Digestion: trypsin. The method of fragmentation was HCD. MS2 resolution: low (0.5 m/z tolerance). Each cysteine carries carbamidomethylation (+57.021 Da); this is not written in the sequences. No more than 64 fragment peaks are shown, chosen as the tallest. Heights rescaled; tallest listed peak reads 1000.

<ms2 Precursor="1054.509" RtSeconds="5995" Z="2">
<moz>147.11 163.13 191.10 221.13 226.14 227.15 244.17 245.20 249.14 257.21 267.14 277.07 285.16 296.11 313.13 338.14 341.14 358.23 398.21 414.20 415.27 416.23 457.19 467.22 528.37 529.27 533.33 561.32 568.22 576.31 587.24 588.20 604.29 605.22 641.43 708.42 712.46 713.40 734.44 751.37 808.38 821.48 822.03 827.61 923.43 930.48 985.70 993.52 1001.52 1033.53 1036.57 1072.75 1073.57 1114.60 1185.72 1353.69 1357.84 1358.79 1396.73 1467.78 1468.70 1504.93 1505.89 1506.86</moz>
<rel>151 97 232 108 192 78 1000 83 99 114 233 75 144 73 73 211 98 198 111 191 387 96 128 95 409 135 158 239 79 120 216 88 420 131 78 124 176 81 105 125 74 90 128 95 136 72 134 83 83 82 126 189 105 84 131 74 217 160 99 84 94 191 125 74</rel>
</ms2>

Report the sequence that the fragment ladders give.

Converting the precursor at m/z 1054.509 (2+) to neutral mass gives 2107.003 Da.

The y series is read from the C-terminus and starts from water plus a proton (19.018):
y1 147.11: +128.09 = K/Q
y2 244.17: +97.06 = P
y3 358.23: +114.06 = N
y4 415.27: +57.04 = G
y5 528.37: +113.10 = L/I
y6 641.43: +113.06 = L/I
y7 712.46: +71.03 = A
y8 827.61: +115.15 = D
y10 985.70: +158.09 = possibly A + S, or G + T (order not shown)
y12 1185.72: +200.02 = possibly A + E, or L/I + S, or T + V (order not shown)
y14 1357.84: +172.12 = possibly A + T, or D + G (order not shown)
y15 1504.93: +147.09 = F
Last y -> MH+ (whole peptide): 603.08 = residues left unassigned

b series, read from the N-terminus, starting from a proton (1.007):
b(n) 191.10: +190.09 = residues left unassigned
b(n) 338.14: +147.04 = F
b(n) 467.22: +129.08 = E
b(n) 604.29: +137.07 = H
b(n) 751.37: +147.08 = F
b(n) 808.38: +57.01 = G
b(n) 923.43: +115.05 = D
b(n) 1036.57: +113.14 = L/I
b(n) 1396.73: +360.16 = residues left unassigned
b(n) 1467.78: +71.05 = A

The complement of y 985.70 lies 86.75 from b 1036.57: S

What the steps support is (190.09 Da)FEHFGDLS(158.09 Da)DALLGNP(K/Q); they leave the rest open. Leu and Ile weigh the same, so both are written L.

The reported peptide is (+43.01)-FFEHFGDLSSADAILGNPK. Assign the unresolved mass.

190.09 = (+43.01)-F (calculated 190.074)
158.09 = SA (calculated 158.069)
Whole peptide: calculated 2107.001 Da, measured 2107.003.

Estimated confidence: very likely
What each peak is: y2 (244.17), b4 (604.29), y5 (528.37), y4 (415.27), b1 (191.10), y14 (1357.84), b2 (338.14), y3 (358.23), y2-H2O (226.14), y15 (1504.93), y7 (712.46), y14 isotope (1358.79), y1 (147.11), b7 (923.43), y5 isotope (529.27), y10 (985.70), b4 isotope (605.22), y12 (1185.72), b8 (1036.57), y15 isotope (1505.89), b5 (751.37), a4 (576.31), y4-NH3 (398.21), b12 (1396.73), y3-NH3 (341.14), a1 (163.13), y4 isotope (416.23), y8 (827.61), b3 (467.22), b13 isotope (1468.70), y16++ (821.48), b13 (1467.78), y7 isotope (713.40), y6 (641.43), b6 (808.38)